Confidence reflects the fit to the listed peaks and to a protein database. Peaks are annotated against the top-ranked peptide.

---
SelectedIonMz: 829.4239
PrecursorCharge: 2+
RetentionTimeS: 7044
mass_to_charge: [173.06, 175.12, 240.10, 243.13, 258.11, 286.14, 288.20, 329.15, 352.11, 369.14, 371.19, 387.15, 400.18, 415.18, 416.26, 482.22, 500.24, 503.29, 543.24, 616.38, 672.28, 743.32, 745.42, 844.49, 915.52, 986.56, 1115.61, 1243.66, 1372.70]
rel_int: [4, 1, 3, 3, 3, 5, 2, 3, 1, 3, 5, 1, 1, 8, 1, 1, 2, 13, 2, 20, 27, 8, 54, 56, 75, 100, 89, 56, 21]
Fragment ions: b1 173.06 | y1 175.12 | int(EQ-18) 240.10 | int(IE) 243.13 | int(EQ) 258.11 | b2 286.14 | y2 288.20 | int(QEA) 329.15 | int(EQE-18) 369.14 | int(IEQ) 371.19 | int(EQE) 387.15 | int(QEAA) 400.18 | b3 415.18 | y3 416.26 | int(IEQE) 500.24 | y4 503.29 | b4 543.24 | y5 616.38 | b5 672.28 | b6 743.32 | y6 745.42 | y7 844.49 | y8 915.52 | y9 986.56 | y10 1115.61 | y11 1243.66 | y12 1372.70
Assignment: (carb)-EIEQEAAVELSQLR (very likely)
Theoretical neutral mass: 1656.8319 Da | Matched intensity: 100% | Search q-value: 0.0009 | Species: Homo sapiens | Precursor neutral mass: 1656.833 Da

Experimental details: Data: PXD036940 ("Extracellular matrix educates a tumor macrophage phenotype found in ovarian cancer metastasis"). The sample was taken from Homo sapiens. The study asks whether the tumor extracellular matrix directly educates tumor-associated macrophage phenotypes in ovarian cancer omental metastasis. Patient metastatic tissues were decellularized, and their ECM composition was profiled by ECM-focused proteomics; these profiles were grouped into ECM composition groups and related to disease score and immune cell counts. Monocytes were then cultured on the decellularized tissues. Experimental condition: clinical group: ovarian cancer metastasis; extract: ECM enrichment, urea solubilization, trypsin digest. Proteins were cut into peptides with trypsin. These spectra were measured on Q Exactive.